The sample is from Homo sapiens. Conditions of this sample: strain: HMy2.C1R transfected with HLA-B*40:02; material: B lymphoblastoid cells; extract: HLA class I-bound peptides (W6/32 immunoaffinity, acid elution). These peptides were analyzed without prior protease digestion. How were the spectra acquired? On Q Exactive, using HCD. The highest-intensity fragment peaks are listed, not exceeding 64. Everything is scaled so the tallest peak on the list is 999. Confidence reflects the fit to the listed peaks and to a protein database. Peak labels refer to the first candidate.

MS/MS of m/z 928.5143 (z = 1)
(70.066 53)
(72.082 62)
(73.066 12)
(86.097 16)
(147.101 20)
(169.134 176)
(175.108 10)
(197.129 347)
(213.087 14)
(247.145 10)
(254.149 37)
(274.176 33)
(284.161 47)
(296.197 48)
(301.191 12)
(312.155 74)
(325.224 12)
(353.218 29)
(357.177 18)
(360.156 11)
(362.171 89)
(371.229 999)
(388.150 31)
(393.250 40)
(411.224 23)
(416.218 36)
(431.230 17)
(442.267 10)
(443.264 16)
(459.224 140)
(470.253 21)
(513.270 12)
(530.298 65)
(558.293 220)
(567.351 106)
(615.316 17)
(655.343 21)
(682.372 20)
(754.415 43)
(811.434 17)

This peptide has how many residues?
Number of residues: 9.

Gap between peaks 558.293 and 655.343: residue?
The spacing comes out at 97.050. That corresponds to proline (P), residue mass 97.053.

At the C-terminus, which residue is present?
V (valine).

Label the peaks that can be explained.
175.108 (y2), 274.176 (y3), 371.229 (y4), 567.351 (y6), 682.372 (y7), 247.145 (b2), 362.171 (b3), 459.224 (b4), 558.293 (b5), 655.343 (b6), 754.415 (b7), 811.434 (b8), 353.218 (y4-H2O), 431.230 (a4), 530.298 (a5), 169.134 (PV-CO internal), 197.129 (PV internal), 213.087 (DP internal), 254.149 (PVG internal), 296.197 (VPV internal), 312.155 (DPV internal), 360.156 (FDP internal), 393.250 (PVPV internal), 70.066 (Imm-P), 72.082 (Imm-V)

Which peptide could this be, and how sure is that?
VFDPVPVGV
Est. probability: 0.99

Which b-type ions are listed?
b2, b3, b4, b5, b6, b7 and b8.

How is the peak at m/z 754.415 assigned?
For m/z 754.415, the assignment is b7: the first 7 residues (VFDPVPV), charge 1+.

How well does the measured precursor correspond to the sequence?
The error is +0.5 ppm, given a calculated m/z of 928.5138.

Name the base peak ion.
That's y4 at m/z 371.229, in other words the last 4 residues (PVGV), charge 1+.